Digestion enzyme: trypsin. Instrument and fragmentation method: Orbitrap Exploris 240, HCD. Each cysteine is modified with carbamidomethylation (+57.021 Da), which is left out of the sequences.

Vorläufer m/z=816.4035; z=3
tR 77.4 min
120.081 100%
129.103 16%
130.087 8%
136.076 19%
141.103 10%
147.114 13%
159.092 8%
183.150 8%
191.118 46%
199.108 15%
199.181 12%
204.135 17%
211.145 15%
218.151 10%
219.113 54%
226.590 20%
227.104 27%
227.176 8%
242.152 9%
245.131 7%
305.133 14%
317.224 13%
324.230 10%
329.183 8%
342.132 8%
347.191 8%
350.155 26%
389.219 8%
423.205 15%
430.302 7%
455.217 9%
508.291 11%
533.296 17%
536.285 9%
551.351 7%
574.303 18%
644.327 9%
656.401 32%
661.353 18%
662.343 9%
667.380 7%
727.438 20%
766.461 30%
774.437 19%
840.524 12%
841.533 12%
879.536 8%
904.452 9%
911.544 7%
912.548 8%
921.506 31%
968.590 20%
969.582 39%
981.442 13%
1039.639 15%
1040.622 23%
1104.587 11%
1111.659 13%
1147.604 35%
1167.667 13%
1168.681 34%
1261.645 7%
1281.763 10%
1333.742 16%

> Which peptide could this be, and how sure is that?
  AFFGIFSGTEENPEFIQSVEAK (confident)

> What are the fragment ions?
- immonium F, 120.081
- b2, 219.113
- a2, 191.118
- y10, 1147.604
- y8, 921.506
- y7, 774.437
- y6, 661.353
- y10(2+), 574.303
- y5, 533.296
- y1-H2O, 129.103
- b4, 423.205
- y1, 147.114
- a5, 508.291
- y2, 218.151
- b5, 536.285
- y6-NH3, 644.327
- y3-H2O, 329.183
- y3, 347.191
- internal-FIQ, 389.219
- y1-NH3, 130.087
- y11, 1261.645